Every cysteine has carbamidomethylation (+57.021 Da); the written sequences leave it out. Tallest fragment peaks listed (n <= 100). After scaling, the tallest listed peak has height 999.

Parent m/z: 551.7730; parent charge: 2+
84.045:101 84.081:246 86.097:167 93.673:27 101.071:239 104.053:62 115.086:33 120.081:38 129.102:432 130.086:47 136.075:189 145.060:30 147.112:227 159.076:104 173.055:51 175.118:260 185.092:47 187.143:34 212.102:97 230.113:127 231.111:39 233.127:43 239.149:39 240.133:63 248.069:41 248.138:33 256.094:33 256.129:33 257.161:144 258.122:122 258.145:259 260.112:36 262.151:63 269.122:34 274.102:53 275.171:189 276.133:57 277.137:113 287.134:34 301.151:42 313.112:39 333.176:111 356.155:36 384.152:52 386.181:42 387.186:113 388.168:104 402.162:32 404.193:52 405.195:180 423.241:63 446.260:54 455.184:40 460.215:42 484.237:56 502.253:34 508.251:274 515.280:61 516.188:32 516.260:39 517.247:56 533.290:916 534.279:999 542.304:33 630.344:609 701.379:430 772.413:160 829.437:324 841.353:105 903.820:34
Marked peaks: 533.29: y5, 630.34: y6, 129.10: y1-H2O, 701.38: y7, 829.44: y9, 258.15: y2-H2O, 84.08: immonium K-NH3, 147.11: y1, 86.10: immonium L/I, 772.41: y8, 230.11: int. TGA, 387.19: int. SLGE, 333.18: y3, 159.08: int. TG, 84.05: immonium E-H2O, 212.10: int. TGA-H2O, 240.13: int. AAP, 515.28: y5-H2O, 484.24: int. PSLGE, 446.26: y4, 274.10: b3, 384.15: b5-H2O, 173.06: b2, 130.09: y1-NH3, 185.09: int. PS, 301.15: int. TGAA, 455.18: b6-H2O, 516.26: y5-NH3, 313.11: b4-H2O, 256.13: int. APS, 256.09: b3-H2O, 402.16: b5, 145.06: a2
Proposed sequence: GDTGAAPSLGEK
Certainty: almost certain, 99%
Next best: none close
Precursor mass error: +1.1 ppm | Intensity explained: 57% | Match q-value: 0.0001 | Neutral mass: 1101.531 Da | Residues the ladder does not order: G1-D2, G10-E11

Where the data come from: Digest: trypsin. MS instrument: Q Exactive Plus.